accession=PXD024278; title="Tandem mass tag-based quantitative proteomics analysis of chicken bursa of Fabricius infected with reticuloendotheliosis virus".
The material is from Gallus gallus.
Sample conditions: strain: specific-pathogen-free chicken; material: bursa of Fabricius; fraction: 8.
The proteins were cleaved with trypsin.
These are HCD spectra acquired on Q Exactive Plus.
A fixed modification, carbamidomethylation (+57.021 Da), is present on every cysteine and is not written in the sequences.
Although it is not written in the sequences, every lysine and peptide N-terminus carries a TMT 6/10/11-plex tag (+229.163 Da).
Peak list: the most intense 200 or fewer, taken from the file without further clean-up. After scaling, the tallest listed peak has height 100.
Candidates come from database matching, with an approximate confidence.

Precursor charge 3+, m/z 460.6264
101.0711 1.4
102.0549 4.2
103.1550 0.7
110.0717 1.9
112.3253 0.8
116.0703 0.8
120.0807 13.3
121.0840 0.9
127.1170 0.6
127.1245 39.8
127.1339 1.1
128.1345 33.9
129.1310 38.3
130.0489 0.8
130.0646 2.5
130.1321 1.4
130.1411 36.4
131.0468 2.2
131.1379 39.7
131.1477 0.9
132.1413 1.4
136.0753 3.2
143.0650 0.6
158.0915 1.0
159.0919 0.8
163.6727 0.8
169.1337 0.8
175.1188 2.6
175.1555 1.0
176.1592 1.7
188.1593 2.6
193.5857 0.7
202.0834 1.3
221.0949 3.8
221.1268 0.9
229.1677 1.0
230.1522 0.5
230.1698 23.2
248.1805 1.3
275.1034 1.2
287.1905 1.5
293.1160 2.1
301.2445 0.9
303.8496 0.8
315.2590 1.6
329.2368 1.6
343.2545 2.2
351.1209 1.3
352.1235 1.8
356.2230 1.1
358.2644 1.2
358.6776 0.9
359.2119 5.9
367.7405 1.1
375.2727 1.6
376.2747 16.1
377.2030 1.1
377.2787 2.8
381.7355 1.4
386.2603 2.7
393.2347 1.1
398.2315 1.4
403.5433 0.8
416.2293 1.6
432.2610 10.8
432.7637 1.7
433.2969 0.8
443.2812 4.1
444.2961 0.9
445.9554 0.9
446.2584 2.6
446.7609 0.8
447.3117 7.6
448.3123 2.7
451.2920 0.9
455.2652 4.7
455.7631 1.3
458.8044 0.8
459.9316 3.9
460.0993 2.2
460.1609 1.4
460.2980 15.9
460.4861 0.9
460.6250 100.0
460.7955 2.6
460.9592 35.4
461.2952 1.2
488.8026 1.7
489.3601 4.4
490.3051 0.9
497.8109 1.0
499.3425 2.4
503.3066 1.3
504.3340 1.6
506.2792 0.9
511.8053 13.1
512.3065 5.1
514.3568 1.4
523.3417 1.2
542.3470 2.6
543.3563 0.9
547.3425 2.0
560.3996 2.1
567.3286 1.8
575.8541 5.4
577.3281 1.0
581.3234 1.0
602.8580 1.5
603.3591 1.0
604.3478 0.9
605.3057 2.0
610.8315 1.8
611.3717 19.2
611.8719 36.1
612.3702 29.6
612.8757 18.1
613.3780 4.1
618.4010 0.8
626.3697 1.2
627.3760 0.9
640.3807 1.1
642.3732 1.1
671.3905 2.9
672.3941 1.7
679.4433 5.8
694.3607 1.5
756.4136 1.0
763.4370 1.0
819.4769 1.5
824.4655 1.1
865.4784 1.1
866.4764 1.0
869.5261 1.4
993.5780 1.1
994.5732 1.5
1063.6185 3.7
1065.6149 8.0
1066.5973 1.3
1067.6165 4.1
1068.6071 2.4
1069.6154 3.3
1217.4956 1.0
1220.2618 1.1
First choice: GVILQELK, carrying a sodium ion in place of a proton (+21.982 Da) at an undetermined site, 40%
Measured neutral mass: 1378.857 Da
Peak annotations: 460.6250 parent+++, 127.1245 reporter ion, 131.1379 reporter ion, 129.1310 reporter ion, 130.1411 reporter ion, 460.9592 parent+++ isotope, 128.1345 reporter ion, 230.1698 tag ion, 376.2747 y1, 432.2610 y5-H2O++, 489.3601 y2, 377.2787 y1 isotope, 386.2603 b2, 499.3425 b3, 547.3425 y7++, 432.7637 y5-H2O++ isotope, 488.8026 y6-H2O++, 287.1905 b1, 130.1321 reporter ion, 132.1413 reporter ion isotope, 101.0711 immonium Q, 358.2644 a2, 461.2952 parent+++ 2nd isotope, 127.1339 reporter ion, 640.3807 y3, 497.8109 y6++, 131.1477 reporter ion